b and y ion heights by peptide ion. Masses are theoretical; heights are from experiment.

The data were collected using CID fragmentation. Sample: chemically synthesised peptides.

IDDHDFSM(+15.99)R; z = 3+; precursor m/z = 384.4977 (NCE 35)
* m=229.118 i=3.0 b2+
* m=298.619 i=3.0 b5++
* m=372.153 i=7.0 b6++
* m=404.674 i=3.0 y6++
* m=409.186 i=4.0 y3+
* m=462.187 i=21.0 y7++
* m=519.701 i=100.0 y8++
* m=556.255 i=2.0 y4+
* m=671.282 i=1.0 y5+

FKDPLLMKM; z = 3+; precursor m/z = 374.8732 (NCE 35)
* m=261.643 i=35.7 y4++
* m=276.171 i=1.4 b2+
* m=278.153 i=5.7 y2+
* m=301.171 i=44.3 b5++
* m=357.713 i=38.6 b6++
* m=366.711 i=2.9 y6++
* m=391.198 i=2.9 b3+
* m=409.194 i=54.3 y3+
* m=423.233 i=2.9 b7++
* m=424.224 i=1.4 y7++
* m=487.281 i=2.9 b8++
* m=488.250 i=20.0 b4+
* m=522.278 i=100.0 y4+
* m=601.334 i=27.1 b5+

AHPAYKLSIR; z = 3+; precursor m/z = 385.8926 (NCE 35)
* m=209.103 i=20.0 b2+
* m=244.663 i=2.0 y4++
* m=375.235 i=3.0 y3+
* m=377.193 i=1.0 b4+
* m=425.761 i=1.0 y7++
* m=474.287 i=100.0 y8++
* m=488.319 i=5.0 y4+
* m=540.257 i=4.0 b5+
* m=779.477 i=1.0 y6+

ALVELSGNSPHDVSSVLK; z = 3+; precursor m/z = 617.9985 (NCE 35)
* m=185.128 i=2.0 b2+
* m=284.197 i=5.0 b3+
* m=413.239 i=7.0 b4+
* m=442.745 i=5.0 y8++
* m=491.272 i=6.0 y9++
* m=526.324 i=20.0 b5+
* m=533.329 i=2.0 y5+
* m=534.788 i=4.0 y10++
* m=591.809 i=3.0 y11++
* m=632.398 i=1.0 y6+
* m=663.836 i=100.0 y13++
* m=720.378 i=50.0 y14++
* m=747.425 i=3.0 y7+
* m=784.899 i=57.0 y15++
* m=834.434 i=66.0 y16++
* m=981.536 i=2.0 y9+

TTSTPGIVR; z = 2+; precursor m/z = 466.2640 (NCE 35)
* m=175.119 i=34.3 y1+
* m=203.103 i=31.4 b2+
* m=271.176 i=5.7 y5++
* m=274.187 i=14.3 y2+
* m=365.216 i=5.7 y7++
* m=387.271 i=5.7 y3+
* m=391.182 i=20.0 b4+
* m=415.740 i=5.7 y8++
* m=444.293 i=48.6 y4+
* m=488.235 i=14.3 b5+
* m=541.346 i=74.3 y5+
* m=642.393 i=17.1 y6+
* m=658.341 i=5.7 b7+
* m=729.425 i=100.0 y7+
* m=757.409 i=8.6 b8+

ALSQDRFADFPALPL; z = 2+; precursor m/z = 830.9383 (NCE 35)
* m=342.239 i=3.0 y3+
* m=510.329 i=28.0 y5+
* m=624.804 i=4.0 b11++
* m=657.397 i=9.0 y6+
* m=660.323 i=35.0 b12++
* m=671.347 i=1.0 b6+
* m=716.865 i=100.0 b13++
* m=738.878 i=2.0 y13++
* m=765.391 i=11.0 b14++
* m=772.424 i=2.0 y7+
* m=889.453 i=5.0 b8+
* m=1004.480 i=11.0 b9+
* m=1151.548 i=50.0 b10+
* m=1319.638 i=6.0 b12+
* m=1432.722 i=91.0 b13+

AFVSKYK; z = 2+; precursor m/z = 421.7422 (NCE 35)
* m=147.113 i=3.0 y1+
* m=219.113 i=40.0 b2+
* m=310.176 i=5.0 y2+
* m=312.689 i=12.0 y5++
* m=318.181 i=6.0 b3+
* m=386.224 i=21.0 y6++
* m=405.213 i=2.0 b4+
* m=438.271 i=3.0 y3+
* m=525.303 i=46.0 y4+
* m=533.308 i=1.0 b5+
* m=624.372 i=100.0 y5+
* m=696.372 i=4.0 b6+
* m=771.440 i=2.0 y6+

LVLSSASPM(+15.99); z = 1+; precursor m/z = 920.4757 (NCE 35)
* m=263.106 i=12.0 y2+
* m=326.244 i=2.0 b3+
* m=350.138 i=20.0 y3+
* m=413.276 i=3.0 b4+
* m=421.175 i=2.0 y4+
* m=500.308 i=4.0 b5+
* m=508.207 i=4.0 y5+
* m=571.345 i=13.0 b6+
* m=595.239 i=30.0 y6+
* m=658.377 i=100.0 b7+
* m=708.323 i=20.0 y7+
* m=755.430 i=4.0 b8+

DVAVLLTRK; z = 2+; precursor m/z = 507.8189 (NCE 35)
* m=147.113 i=1.0 y1+
* m=215.103 i=31.0 b2+
* m=286.140 i=51.0 b3+
* m=303.214 i=4.0 y2+
* m=315.719 i=8.0 y5++
* m=365.253 i=17.0 y6++
* m=385.208 i=24.0 b4+
* m=400.771 i=58.0 y7++
* m=404.262 i=23.0 y3+
* m=434.766 i=2.0 b8++
* m=450.305 i=38.0 y8++
* m=498.292 i=20.0 b5+
* m=517.346 i=49.0 y4+
* m=611.376 i=5.0 b6+
* m=630.430 i=100.0 y5+
* m=712.424 i=3.0 b7+
* m=729.498 i=28.0 y6+
* m=800.535 i=29.0 y7+
* m=868.525 i=13.0 b8+

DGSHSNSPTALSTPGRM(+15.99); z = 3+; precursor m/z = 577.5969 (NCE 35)
* m=238.618 i=5.0 y4++
* m=476.229 i=85.0 y4+
* m=477.699 i=40.0 b10++
* m=523.769 i=5.0 y10++
* m=534.241 i=100.0 b11++
* m=628.281 i=80.0 b13++
* m=664.308 i=45.0 y6+
* m=667.822 i=10.0 y13++
* m=676.807 i=10.0 b14++
* m=685.254 i=10.0 b7+
* m=736.352 i=5.0 y14++
* m=777.392 i=10.0 y7+
* m=782.306 i=10.0 b8+
* m=783.369 i=35.0 b16++
* m=954.391 i=10.0 b10+